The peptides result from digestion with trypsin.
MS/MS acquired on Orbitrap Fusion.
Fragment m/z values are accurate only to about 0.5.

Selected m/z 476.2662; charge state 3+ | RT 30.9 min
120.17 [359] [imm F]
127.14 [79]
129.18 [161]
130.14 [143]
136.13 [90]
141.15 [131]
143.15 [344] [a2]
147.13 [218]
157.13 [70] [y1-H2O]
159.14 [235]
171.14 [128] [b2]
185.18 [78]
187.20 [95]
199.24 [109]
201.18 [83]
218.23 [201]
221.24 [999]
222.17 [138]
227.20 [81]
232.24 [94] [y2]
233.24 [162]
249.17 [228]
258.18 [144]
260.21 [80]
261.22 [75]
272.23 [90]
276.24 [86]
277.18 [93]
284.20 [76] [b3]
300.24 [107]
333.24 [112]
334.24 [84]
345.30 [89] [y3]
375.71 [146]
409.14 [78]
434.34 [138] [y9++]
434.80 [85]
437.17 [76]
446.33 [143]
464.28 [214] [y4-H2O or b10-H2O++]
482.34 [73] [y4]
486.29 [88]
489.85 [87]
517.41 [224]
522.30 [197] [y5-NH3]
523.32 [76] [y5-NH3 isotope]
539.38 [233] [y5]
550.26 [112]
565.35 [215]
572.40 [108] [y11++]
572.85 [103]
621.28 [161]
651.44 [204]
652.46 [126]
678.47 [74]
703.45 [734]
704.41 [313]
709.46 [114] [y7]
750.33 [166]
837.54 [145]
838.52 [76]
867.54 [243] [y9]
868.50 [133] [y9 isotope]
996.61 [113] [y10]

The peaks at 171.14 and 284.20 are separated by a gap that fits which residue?
A difference of 113.06 is observed; it matches leucine or isoleucine (L/I), residue mass 113.08.

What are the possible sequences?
{"GIIFEGTGLGHIGR": "99%"}

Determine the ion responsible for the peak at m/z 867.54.
For m/z 867.54, the assignment is y9: the last 9 residues (GTGLGHIGR), charge 1+.

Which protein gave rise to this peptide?
Glutamyl-tRNA(Gln) amidotransferase subunit D (gatD, A9A139), residues 331 to 344.

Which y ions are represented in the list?
y2, y3, y4, y5, y7, y9, y10 and y11.

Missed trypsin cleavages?
Missed sites: 0.